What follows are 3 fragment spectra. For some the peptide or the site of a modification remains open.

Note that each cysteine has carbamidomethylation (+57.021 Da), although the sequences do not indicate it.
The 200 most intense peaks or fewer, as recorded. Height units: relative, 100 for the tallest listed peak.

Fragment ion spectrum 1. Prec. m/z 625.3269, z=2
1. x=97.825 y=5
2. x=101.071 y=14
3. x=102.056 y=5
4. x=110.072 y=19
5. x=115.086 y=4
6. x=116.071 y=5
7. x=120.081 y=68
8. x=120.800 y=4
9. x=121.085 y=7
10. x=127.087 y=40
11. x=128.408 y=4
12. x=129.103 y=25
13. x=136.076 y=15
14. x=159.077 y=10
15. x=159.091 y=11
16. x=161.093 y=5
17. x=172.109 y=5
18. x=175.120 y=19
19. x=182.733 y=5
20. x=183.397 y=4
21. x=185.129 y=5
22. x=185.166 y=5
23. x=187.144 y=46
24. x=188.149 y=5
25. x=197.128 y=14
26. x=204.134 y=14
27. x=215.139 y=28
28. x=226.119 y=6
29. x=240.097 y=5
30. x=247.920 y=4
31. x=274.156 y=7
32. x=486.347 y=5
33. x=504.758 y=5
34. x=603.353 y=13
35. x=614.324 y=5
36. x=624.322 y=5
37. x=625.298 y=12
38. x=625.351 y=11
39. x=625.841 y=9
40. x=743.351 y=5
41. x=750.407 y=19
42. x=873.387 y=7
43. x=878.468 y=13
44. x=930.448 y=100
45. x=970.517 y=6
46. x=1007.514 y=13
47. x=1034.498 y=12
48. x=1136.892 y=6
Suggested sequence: unidentified
Measured neutral mass: 1248.639 Da

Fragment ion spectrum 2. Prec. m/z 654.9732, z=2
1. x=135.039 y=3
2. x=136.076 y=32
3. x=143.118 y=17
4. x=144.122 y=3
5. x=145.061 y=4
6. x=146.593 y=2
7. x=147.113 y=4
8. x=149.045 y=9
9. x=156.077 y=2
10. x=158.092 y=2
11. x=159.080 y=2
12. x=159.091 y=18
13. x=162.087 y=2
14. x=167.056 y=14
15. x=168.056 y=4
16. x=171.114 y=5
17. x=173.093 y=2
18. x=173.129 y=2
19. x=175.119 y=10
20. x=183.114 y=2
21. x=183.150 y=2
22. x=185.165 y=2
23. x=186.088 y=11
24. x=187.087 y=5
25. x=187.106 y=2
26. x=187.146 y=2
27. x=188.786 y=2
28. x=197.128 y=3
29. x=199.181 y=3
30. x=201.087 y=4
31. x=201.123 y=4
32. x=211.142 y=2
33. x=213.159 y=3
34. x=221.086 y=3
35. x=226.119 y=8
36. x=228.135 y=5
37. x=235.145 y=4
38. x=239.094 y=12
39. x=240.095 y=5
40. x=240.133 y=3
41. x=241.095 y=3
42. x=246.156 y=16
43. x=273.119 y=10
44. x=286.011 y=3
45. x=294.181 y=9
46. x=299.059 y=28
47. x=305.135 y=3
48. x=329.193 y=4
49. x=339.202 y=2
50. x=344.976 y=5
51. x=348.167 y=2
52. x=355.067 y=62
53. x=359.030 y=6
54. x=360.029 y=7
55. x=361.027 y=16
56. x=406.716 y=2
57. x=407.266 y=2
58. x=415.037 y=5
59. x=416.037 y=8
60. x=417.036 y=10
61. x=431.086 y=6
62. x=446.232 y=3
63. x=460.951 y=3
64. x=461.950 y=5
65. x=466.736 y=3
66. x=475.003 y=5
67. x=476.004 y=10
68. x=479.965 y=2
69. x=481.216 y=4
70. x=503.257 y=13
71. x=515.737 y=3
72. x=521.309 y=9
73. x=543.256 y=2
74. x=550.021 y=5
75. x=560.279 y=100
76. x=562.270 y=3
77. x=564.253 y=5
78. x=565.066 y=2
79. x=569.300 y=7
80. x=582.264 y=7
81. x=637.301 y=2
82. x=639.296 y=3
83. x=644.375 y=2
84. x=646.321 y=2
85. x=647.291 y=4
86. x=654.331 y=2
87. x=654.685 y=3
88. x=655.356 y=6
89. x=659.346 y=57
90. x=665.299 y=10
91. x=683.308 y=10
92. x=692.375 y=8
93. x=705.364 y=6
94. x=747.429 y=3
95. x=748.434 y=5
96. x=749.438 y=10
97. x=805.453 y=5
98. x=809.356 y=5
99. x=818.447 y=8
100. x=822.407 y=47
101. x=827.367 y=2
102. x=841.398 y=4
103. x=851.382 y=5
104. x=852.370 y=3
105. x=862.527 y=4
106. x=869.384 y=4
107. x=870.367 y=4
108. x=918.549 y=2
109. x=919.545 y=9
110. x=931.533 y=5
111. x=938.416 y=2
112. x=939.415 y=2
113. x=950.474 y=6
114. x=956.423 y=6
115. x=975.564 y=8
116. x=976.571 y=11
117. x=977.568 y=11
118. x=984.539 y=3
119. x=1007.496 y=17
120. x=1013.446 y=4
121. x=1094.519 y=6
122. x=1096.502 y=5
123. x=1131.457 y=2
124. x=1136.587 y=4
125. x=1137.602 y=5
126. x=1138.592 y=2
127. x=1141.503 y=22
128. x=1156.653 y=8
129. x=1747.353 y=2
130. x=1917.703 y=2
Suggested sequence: no peptide assigned
Measured neutral mass: 1307.932 Da

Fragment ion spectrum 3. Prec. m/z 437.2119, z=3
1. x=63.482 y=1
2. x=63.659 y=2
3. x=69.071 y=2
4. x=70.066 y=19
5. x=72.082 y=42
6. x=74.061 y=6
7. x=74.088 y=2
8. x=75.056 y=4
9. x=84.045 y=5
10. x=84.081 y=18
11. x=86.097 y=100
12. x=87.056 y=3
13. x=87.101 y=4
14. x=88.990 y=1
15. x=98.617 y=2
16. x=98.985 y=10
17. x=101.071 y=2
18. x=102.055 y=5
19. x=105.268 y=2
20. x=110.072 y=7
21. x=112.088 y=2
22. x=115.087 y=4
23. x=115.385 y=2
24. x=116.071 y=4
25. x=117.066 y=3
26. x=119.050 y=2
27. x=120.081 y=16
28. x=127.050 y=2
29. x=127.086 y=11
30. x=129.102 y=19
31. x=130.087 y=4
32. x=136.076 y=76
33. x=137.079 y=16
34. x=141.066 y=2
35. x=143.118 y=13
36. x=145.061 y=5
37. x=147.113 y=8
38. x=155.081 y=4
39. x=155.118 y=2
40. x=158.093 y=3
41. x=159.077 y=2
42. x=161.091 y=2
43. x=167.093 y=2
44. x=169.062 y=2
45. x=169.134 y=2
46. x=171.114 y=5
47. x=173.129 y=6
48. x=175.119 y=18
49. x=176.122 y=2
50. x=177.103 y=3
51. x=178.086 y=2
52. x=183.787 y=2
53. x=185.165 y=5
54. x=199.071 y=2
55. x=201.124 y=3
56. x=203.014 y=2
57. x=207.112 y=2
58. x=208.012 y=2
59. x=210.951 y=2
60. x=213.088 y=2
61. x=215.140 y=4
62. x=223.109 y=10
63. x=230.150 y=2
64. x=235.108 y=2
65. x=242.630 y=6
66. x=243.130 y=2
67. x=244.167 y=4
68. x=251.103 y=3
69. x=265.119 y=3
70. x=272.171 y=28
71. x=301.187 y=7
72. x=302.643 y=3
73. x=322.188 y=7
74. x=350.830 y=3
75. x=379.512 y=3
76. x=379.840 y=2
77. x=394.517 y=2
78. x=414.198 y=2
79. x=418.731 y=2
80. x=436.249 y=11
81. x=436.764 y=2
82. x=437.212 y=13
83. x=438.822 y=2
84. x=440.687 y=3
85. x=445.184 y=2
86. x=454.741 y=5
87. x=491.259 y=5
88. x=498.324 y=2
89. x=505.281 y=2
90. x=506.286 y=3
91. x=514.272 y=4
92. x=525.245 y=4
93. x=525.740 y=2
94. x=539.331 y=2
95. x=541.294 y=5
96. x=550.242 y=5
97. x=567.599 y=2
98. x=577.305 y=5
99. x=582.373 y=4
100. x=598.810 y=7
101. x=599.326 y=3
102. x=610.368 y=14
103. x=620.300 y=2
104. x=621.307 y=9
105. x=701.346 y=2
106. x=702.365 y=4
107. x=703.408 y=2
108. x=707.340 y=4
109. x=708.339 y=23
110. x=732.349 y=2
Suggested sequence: no reliable match
Measured neutral mass: 1308.614 Da

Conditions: This sample is of Pseudomonas aeruginosa BWHPSA046 origin. Target proteins of the cyclophostin/cyclipostin analog inhibitor probe CyC32yne were captured from a total lysate of Pseudomonas aeruginosa PAO1 by click-chemistry activity-based protein profiling. Probe-treated lysate was compared with a DMSO control lysate by label-free proteomics. Lysate (1 mg/mL) incubated with CyC32yne 200 µM or DMSO overnight; click reaction with desthiobiotin-PEG3-azide; acetone precipitation; streptavidin enrichment; in-gel trypsin digestion; nanoLC-MS/MS on Q Exactive Plus (HCD). Protein digestion was performed with trypsin. Recorded on Q Exactive Plus. Multiply charged fragments may be listed at their singly charged m/z, since the data were charge-deconvoluted.